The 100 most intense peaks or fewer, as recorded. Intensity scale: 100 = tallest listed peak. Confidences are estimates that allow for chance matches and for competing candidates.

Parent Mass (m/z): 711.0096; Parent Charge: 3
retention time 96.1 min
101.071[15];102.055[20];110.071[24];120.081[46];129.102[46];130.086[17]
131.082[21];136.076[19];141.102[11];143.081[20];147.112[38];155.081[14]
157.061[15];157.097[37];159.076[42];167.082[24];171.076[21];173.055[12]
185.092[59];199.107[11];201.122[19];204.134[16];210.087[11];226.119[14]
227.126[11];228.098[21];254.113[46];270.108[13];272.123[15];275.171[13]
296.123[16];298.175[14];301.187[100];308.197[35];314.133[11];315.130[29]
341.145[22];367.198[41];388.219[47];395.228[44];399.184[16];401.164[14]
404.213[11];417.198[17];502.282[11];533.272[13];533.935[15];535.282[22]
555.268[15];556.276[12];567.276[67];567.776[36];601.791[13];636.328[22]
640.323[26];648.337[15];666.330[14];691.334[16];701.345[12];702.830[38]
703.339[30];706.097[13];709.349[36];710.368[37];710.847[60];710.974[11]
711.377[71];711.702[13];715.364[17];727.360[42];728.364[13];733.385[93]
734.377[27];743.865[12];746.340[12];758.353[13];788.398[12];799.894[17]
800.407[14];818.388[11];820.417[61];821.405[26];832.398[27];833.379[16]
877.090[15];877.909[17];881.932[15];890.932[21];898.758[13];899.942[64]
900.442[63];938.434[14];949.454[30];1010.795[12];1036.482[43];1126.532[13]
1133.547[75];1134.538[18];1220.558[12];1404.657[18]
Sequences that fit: {"ASSSPPLSPSSPSESPTFSPGK": 0.99}
Mods: none; Molecular formula: C92H143N23O35; Calculated mass: 2130.0117 Da; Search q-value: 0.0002; Order not shown by the fragments: A1-S2, P5-L7, P9-S10
Matched peaks:
- 147.112: y(1)
- 204.134: y(2)
- 301.187: y(3)
- 388.219: y(4)
- 535.282: y(5)
- 636.328: y(6)
- 733.385: y(7)
- 367.198: y(7)++
- 820.417: y(8)
- 949.454: y(9)
- 1036.482: y(10)
- 1133.547: y(11)
- 567.276: y(11)++
- 1220.558: y(12)
- 1404.657: y(14)
- 702.830: y(14)++
- 746.340: y(15)++
- 899.942: y(18)++
- 159.076: b(2)
- 640.323: b(7)
- 727.360: b(8)
- 129.102: y(1)-H2O
- 130.086: y(1)-NH3
- 715.364: y(7)-H2O
- 601.791: y(12)-H2O++
- 890.932: y(18)-H2O++
- 228.098: b(3)-H2O
- 315.130: b(4)-H2O
- 709.349: b(8)-H2O
- 131.082: a(2)
- 155.081: int(PG)
- 157.097: int(SP-CO)
- 167.082: int(SP-H2O)
- 185.092: int(SP)
- 199.107: int(PT)
- 201.122: int(LS)
- 254.113: int(SSP-H2O)
- 272.123: int(SSP)
- 296.123: int(PSE-H2O)
- 298.175: int(PLS)
- 308.197: int(PPL)
- 314.133: int(PSE)
- 395.228: int(SPPL)
- 401.164: int(SPSE)
- 102.055: imm(E)
- 120.081: imm(F)
- 567.776: y(11)++ isotope
- 728.364: b(8) isotope
- 900.442: y(18)++ isotope

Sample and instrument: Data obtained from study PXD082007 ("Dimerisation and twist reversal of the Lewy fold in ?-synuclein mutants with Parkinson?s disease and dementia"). Sample species: Homo sapiens. Sample details: material: brain; extract: sarkosyl-insoluble fraction; method: label-free LC-MS/MS, Q Exactive Plus. Cleaved with trypsin. Spectra were acquired by HCD fragmentation.